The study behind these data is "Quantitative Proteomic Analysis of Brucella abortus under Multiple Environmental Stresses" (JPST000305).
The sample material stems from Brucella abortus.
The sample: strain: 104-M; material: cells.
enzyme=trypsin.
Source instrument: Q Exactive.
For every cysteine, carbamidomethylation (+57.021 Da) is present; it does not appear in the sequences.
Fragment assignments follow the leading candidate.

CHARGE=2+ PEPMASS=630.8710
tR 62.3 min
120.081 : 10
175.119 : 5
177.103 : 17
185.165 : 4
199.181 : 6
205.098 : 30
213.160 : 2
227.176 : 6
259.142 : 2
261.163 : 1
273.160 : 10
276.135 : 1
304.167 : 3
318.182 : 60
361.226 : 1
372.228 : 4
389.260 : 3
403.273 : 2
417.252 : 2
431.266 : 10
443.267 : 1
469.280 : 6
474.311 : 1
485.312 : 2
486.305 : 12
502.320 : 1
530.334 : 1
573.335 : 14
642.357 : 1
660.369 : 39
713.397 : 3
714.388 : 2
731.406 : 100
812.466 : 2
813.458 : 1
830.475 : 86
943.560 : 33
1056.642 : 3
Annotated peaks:
175.12  y1 +R
486.31  y4 +PLT
573.34  y5 +S
660.37  y6 +S
731.41  y7 +A
830.48  y8 +V
943.56  y9 +L
1056.64  y10 +L
205.10  b2 +GF
318.18  b3 +L
431.27  b4 +L
530.33  b5 +V
259.14  y2-17
372.23  y3-17
469.28  y4-17
642.36  y6-18
713.40  y7-18
812.47  y8-18
177.10  a2
403.27  a4
185.17  LV-28 internal
199.18  LL-28 internal
213.16  LV internal
227.18  LL internal
120.08  imm. F
Match: GFLLVASSPLTR
Chance of being right: 0.99
Other candidates: n/a
Modified residues: none
Elemental formula: C58H97N15O16
Calculated mass: 1259.7238 Da
Mass error: +2.9 ppm
From protein: Lipoyl synthase (lipA, Q57D15)
Residues: 286-297
Observed mass: 1259.727 Da
Stretches of unproven order: G1-F2, P9-T11